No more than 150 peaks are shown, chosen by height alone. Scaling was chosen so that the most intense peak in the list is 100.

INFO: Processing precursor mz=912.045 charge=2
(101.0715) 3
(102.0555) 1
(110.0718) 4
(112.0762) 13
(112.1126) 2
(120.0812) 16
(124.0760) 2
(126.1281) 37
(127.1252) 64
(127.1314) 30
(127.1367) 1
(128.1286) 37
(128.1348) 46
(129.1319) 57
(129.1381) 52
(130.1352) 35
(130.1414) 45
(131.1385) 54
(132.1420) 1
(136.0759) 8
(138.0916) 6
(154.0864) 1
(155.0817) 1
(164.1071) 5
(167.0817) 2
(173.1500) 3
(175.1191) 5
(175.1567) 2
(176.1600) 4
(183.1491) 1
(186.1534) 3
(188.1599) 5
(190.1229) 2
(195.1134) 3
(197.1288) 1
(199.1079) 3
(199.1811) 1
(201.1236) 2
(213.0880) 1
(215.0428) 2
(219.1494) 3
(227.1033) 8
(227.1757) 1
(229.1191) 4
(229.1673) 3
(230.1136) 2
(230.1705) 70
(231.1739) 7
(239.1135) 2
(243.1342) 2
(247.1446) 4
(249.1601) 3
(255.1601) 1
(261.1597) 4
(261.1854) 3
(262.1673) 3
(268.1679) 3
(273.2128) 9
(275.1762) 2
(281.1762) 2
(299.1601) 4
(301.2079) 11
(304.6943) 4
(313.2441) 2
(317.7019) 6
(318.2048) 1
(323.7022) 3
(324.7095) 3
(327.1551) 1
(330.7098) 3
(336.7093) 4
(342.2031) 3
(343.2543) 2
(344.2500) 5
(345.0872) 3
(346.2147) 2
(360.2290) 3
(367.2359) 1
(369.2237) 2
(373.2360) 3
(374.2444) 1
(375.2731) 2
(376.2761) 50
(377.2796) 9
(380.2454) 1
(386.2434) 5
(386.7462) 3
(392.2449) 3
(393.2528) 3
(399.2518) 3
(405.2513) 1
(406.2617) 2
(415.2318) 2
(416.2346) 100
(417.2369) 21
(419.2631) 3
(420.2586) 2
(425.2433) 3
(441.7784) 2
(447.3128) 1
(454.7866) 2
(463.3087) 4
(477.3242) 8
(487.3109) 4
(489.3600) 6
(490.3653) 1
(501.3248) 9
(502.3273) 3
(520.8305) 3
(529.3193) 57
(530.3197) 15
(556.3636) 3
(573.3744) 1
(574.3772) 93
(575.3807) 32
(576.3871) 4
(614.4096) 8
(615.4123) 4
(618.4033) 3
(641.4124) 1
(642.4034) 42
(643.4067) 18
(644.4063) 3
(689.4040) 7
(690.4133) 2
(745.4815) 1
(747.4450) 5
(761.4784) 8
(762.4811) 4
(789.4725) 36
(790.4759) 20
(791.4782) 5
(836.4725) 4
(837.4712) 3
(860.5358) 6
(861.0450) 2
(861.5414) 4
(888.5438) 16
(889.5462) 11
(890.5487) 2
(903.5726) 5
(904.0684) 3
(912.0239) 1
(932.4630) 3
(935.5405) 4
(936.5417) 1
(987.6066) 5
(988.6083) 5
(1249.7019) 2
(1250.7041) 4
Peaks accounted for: b2 (416.2346), y3 (574.3772), cleaved tag (230.1705), reporter ion (127.1252), b3 (529.3193), reporter ion (129.1319), reporter ion (131.1385), reporter ion (129.1381), y1 (376.2761), reporter ion (128.1348), reporter ion (130.1414), b4 (642.4034), reporter ion (128.1286), reporter ion (126.1281), b5 (789.4725), reporter ion (130.1352), y3 iso1 (575.3807), reporter ion (127.1314), b2 iso1 (417.2369), b5 iso1 (790.4759), b4 iso1 (643.4067), Imm-F (120.0812), b6 (888.5438), b3 iso1 (530.3197), b1 (301.2079), b6 iso1 (889.5462), a3 (501.3248), a1 (273.2128), y1 iso1 (377.2796), y2 (477.3242), a4 (614.4096), a5 (761.4784), cleaved tag iso1 (231.1739), y4 (689.4040), b7 (987.6066), b5 iso2 (791.4782), b7 iso1 (988.6083), y3 iso2 (576.3871), a5 iso1 (762.4811), a4 iso1 (615.4123), int(DL) (229.1191), int(FV) (247.1446), int(IF) (261.1597), y5 (836.4725), y6 (935.5405), int(PT) (199.1079), int(DLI) (342.2031), b4 iso2 (644.4063), int(FV-CO) (219.1494), y3-H2O (556.3636), y5 iso1 (837.4712), int(IFV) (360.2290), a3 iso1 (502.3273), int(DL-CO) (201.1236), b9 (1249.7019), b6 iso2 (890.5487), y4 iso1 (690.4133), int(FVV) (346.2147), int(DP) (213.0880), reporter ion iso1 (132.1420), int(LI-CO) (199.1811), reporter ion (127.1367), y6 iso1 (936.5417), int(LIF) (374.2444), int(LI) (227.1757)
Best hit: [TMT6plex]-ADLIFVVFDPTK[TMT6plex]
How sure: 99%
Mods: a TMT 6/10/11-plex tag on the N-terminus and a TMT 6/10/11-plex tag on K12 | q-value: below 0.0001 | Protein: Sarcalumenin (Srl, Q7TQ48) | Location: 217-228 | Precursor neutral mass: 1822.075 Da | Residues the ladder does not order: none

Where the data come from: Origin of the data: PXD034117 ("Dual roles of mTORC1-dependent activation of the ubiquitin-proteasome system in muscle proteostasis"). Source species: Mus musculus. Proteomics of mouse muscle with chronic mTORC1 stimulation through muscle-specific Tsc1 deletion, with or without PKB/Akt stimulation, compared with controls. The study tests how mTORC1 drives ubiquitin-proteasome system stimulation and muscle atrophy. The sample: material: skeletal muscle. The peptides come from proteins digested with trypsin. Acquired on Q Exactive HF.